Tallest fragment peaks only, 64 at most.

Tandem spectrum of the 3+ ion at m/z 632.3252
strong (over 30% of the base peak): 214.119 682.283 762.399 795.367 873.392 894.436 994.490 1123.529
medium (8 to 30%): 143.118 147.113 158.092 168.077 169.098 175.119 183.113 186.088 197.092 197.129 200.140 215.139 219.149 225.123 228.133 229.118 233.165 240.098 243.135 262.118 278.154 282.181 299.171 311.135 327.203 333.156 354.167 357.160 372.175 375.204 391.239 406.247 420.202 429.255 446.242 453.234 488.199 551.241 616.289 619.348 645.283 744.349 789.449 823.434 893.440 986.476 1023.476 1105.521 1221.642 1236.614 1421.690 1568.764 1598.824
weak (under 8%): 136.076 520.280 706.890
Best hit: VNLFNAIETMPC(+57.02)VMKK
Probability correct: 98%
Precursor mass error: +1.2 ppm
Bond coverage: 10 of 15
Order taken from the database: V1-N2, N5-A6, P11-V13, M14-K15
Annotated peaks: {"y1+": 147.11, "b2-NH3+": 197.09, "b2+": 214.12, "int. NAI": 299.17, "b3+": 327.20, "int. FNA": 333.16, "int. PC(+57.02)V": 357.16, "int. NLF": 375.20, "y3+": 406.25, "int. LFNA": 446.24, "int. MPC(+57.02)V": 488.20, "y6+": 762.40, "y7+": 893.44, "y8+": 994.49, "y9-H2O+": 1105.52, "y9+": 1123.53, "y10+": 1236.61, "y12+": 1421.69, "y13+": 1568.76}

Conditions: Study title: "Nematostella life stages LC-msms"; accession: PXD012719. Material from Nematostella vectensis was analysed. Eggs dejellied with cysteine; lysis in 8 M urea/ammonium bicarbonate, DTT/iodoacetamide, trypsin digestion, C18 StageTip desalting; nanoUHPLC 180-min gradient on 50 cm PepMap C18, Q Exactive Plus, data-dependent top-15 HCD. The protease here was trypsin. Note that fragments of known charge are reported as if singly charged.